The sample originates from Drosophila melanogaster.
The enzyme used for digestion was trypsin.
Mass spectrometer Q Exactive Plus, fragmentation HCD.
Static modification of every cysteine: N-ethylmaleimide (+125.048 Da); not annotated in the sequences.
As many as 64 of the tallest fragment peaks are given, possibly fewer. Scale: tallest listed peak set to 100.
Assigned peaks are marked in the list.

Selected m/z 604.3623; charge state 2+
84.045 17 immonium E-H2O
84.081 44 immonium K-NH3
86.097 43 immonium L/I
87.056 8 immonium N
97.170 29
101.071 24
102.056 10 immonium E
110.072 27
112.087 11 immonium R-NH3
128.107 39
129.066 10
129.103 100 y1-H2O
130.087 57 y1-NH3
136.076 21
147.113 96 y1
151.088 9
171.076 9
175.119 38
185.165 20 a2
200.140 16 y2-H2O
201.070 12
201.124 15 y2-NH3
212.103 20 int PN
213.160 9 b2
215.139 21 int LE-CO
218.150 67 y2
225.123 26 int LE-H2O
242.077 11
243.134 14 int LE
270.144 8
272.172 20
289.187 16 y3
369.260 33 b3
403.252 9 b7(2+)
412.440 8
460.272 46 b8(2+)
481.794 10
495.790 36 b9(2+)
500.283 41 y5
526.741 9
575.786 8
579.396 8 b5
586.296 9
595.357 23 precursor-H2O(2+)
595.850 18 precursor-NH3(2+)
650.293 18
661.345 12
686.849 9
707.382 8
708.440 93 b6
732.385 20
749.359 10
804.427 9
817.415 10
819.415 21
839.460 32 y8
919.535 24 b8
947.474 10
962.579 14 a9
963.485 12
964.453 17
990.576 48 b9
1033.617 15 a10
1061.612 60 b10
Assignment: VIRPLEPNAAK
Reliability: 0.99
Calculated mass: 1206.7085 Da | Precursor mass error: +1.3 ppm | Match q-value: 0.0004 | Protein: Cullin-associated NEDD8-dissociated protein 1 (Cand1, Q9VKY2) | Position in protein: 545-555 | Taxon: Drosophila melanogaster | Observed mass: 1206.710 Da